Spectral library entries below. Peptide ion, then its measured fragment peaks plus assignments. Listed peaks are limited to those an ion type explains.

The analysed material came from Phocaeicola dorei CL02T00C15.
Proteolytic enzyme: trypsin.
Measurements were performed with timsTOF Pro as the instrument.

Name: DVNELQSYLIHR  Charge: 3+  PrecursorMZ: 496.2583
269.6733 8 "y4^2" / 312.1763 11 "y2" / 424.8912 9 "y10^3" / 425.2624 33 "y3" / 450.2459 21 "y7-17^2" / 458.1856 11 "b4" / 515.2996 19 "y8^2" / 538.3441 45 "y4" / 571.3017 9 "y9-17^2" / 579.8167 26 "y9^2" /
627.8403 12 "y10-18^2" / 628.3316 36 "y10-17^2" / 636.8401 100 "y10^2" / 701.4112 10 "y5" / 788.4412 45 "y6" / 916.4896 20 "y7" / 1029.5941 8 "y8"
Confidence in the match: high, 99%

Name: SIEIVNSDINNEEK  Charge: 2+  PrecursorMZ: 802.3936
330.1631 81 "b3" / 443.2516 100 "b4" / 542.3168 88 "b5" / 633.2852 64 "y5" / 702.3365 46 "y12^2" / 746.3673 25 "y6" / 793.8813 18 "parent-17^2" / 861.3947 29 "y7" / 948.4265 28 "y8" / 1062.4666 55 "y9" /
1085.5419 28 "b10" / 1161.5334 41 "y10"
Confidence in the match: high, 99%